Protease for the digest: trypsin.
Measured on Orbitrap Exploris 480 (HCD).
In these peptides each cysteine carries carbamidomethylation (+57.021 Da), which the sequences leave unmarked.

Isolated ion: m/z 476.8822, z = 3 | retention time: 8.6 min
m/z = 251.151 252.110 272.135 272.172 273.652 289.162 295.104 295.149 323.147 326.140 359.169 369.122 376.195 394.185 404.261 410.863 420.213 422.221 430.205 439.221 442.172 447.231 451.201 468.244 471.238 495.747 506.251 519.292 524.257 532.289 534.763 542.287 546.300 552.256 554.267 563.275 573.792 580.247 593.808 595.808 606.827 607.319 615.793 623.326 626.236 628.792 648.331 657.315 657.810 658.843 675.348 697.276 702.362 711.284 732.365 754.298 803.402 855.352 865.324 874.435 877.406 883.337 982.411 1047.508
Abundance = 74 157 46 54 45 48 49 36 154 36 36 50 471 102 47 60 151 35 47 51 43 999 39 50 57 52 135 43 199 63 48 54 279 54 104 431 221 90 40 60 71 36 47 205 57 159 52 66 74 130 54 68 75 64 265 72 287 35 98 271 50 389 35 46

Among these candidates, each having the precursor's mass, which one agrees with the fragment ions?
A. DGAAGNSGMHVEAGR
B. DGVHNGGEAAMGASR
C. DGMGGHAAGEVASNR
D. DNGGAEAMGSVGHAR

Candidate C: DGMGGHAAGEVASNR. b and y ions matched in the spectrum: 2 for A, 3 for B, 19 for C and 1 for D.

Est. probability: 0.99
Peaks accounted for: 447.231 y4 | 376.195 y3 | 563.275 y12++ | 883.337 b10 | 803.402 y8 | 546.300 y5 | 874.435 y9 | 732.365 y7 | 628.792 y13++ | 252.110 int. GGH | 323.147 int. GGHA | 506.251 y10++ | 554.267 y12-H2O++ | 865.324 b10-H2O | 754.298 b9 | 697.276 b8 | 626.236 b7 | 675.348 y6 | 534.763 y11++ | 289.162 y2 | 430.205 y4-NH3 | 272.135 y2-NH3 | 273.652 y5++ | 442.172 b10++ | 359.169 y3-NH3 | 982.411 b11